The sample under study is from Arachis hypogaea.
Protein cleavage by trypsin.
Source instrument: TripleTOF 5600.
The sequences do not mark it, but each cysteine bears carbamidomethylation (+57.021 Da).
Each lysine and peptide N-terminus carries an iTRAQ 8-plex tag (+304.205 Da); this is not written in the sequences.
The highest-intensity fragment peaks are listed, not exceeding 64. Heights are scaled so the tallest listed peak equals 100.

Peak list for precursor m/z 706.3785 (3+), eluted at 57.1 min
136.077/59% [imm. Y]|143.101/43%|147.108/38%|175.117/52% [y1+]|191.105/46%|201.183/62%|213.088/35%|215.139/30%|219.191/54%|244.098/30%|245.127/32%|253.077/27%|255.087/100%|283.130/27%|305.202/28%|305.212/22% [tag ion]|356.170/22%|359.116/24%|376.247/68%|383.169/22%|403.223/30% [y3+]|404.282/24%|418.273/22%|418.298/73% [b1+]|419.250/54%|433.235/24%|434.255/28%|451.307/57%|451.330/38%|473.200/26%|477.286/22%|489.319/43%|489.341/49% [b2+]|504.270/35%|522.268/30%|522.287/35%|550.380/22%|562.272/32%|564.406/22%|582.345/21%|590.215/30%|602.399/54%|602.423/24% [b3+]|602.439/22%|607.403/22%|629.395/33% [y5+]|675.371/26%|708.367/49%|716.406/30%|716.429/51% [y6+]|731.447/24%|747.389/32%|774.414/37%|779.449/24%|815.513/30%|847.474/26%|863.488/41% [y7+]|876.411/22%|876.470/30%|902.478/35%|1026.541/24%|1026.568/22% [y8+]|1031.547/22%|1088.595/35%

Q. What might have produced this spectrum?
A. LALVNEM(+15.99)YFSIILDR 99%